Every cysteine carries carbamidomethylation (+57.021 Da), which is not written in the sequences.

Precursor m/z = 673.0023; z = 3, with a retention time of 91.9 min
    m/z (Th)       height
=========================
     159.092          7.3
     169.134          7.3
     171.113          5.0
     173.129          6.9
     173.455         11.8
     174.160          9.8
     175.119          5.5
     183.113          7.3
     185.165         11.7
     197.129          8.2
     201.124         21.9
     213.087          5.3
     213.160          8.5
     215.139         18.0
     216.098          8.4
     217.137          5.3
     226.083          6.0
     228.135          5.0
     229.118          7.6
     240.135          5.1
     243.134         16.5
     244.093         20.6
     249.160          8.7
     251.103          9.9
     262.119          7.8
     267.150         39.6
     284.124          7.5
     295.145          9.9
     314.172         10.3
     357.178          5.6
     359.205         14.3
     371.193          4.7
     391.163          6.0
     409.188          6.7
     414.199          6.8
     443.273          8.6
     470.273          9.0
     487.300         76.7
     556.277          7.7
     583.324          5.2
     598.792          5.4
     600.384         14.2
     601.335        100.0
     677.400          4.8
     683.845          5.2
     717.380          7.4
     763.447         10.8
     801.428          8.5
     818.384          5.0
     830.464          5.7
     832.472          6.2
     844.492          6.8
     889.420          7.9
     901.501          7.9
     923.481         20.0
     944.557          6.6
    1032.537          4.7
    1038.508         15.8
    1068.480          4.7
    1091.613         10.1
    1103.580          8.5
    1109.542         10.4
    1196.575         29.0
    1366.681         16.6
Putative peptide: FFNEIGISADCYIPSRK (99%)
PTMs: only the fixed ones; Chemical formula: C91H137N23O27S; Calculated mass: 2015.9775 Da; Bond coverage: 10 of 16; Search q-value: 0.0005; Species: Fusobacterium nucleatum; Precursor neutral mass: 2015.985 Da; Residues whose order the peaks leave open: E4-I5, G6-I7, P14-K17
Ion assignments:
a2: 267.15
b2: 295.15
internal NEI: 357.18
internal FNE: 391.16
b3: 409.19
internal NEIG: 414.20
y4-NH3: 470.27
y4: 487.30
y10²⁺: 598.79
y5: 600.38
y12²⁺: 683.85
y6: 763.45
y7: 923.48
y8: 1038.51
y9: 1109.54
y10: 1196.58
y12: 1366.68

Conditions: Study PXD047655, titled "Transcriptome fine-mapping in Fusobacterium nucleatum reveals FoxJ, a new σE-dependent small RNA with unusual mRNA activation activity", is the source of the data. The origin of the sample is Fusobacterium nucleatum subsp. nucleatum ATCC 23726. Sample details: strain: ATCC 23726; material: cells; genome: NZ_CP028109.1. Proteolysis was carried out with trypsin. Peptides were fragmented with HCD and the spectra were recorded on Orbitrap Fusion.